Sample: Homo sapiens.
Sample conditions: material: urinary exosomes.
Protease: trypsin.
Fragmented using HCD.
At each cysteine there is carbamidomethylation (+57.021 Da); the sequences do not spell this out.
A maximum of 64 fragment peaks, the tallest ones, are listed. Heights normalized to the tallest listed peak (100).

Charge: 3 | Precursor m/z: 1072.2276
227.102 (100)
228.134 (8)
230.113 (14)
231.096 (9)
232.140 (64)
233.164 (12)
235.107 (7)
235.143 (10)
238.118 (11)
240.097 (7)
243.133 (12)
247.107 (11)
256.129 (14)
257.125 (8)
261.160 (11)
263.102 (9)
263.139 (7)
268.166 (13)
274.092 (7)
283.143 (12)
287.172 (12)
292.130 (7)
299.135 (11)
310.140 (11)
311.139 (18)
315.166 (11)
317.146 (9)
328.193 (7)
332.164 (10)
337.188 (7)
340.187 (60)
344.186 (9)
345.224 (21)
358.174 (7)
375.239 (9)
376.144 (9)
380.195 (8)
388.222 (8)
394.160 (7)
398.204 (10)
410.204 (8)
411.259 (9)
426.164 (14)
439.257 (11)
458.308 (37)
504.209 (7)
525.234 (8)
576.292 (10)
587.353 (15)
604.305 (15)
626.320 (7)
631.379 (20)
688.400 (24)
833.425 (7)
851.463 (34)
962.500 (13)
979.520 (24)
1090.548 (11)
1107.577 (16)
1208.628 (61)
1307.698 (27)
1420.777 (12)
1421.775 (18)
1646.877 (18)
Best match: TTGGVLDFYVFLGPTPELVTQQYTELIGR
ID confidence: 0.90
Mods: none; Formula: C149H228N34O45; Share of listed intensity explained: 81%; Protein match: Maltase-glucoamylase (MGAM, O43451); Taxon: Homo sapiens; Measured neutral mass: 3213.661 Da; Order not fixed by the main ion series: T1-G4, V5-T15, P16-E17, G28-R29
Labelled peaks: 227.102 (int PE); 230.113 (int TQ); 231.096 (int TE); 232.140 (y2); 233.164 (int FL-CO); 235.107 (int DF-CO); 235.143 (int YV-CO); 238.118 (int GPT-H2O); 243.133 (int EL); 256.129 (int GPT); 257.125 (int QQ); 261.160 (int FL); 263.102 (int DF); 263.139 (int YV); 268.166 (int LGP); 283.143 (int FY-CO); 292.130 (int QY); 299.135 (b4-H2O); 311.139 (int FY); 315.166 (int TGGV); 317.146 (b4); 340.187 (int PEL); 345.224 (y3); 358.174 (int TQQ); 394.160 (int YTE); 398.204 (b5-H2O); 410.204 (int FYV); 426.164 (int DFY); 439.257 (int PELV); 458.308 (y4); 525.234 (int DFYV); 587.353 (y5); 626.320 (b7-H2O); 688.400 (y6); 851.463 (y7); 962.500 (y8-NH3); 979.520 (y8); 1090.548 (y9-NH3); 1107.577 (y9); 1208.628 (y10); 1307.698 (y11); 1420.777 (y12); 1421.775 (y12 M+1); 1646.877 (y14)